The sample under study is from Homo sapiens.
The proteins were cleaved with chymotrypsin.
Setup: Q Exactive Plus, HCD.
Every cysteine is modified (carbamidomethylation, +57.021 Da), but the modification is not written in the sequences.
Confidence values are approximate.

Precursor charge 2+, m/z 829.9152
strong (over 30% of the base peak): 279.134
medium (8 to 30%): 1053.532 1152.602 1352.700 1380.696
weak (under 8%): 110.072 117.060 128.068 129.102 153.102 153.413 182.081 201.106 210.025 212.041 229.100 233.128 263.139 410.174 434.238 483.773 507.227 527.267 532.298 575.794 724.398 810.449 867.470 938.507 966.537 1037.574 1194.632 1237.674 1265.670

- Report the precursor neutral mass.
  That works out to 1657.816 Da: (m/z − 1.00728) × 2.

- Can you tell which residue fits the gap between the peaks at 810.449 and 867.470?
  Delta = 57.021; match: glycine (G) (residue mass 57.021).

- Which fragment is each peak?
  {"182.081": "y1", "279.134": "y2", "410.174": "y3", "507.227": "y4", "810.449": "b8", "867.470": "b9", "434.238": "b9^2", "938.507": "b10", "1053.532": "b11", "527.267": "b11^2", "1152.602": "b12", "1380.696": "b14", "1352.700": "a14", "201.106": "int PM-CO", "229.100": "int PM"}

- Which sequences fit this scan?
  DAPAVRVTGADVPMPY
Estimated probability: 99%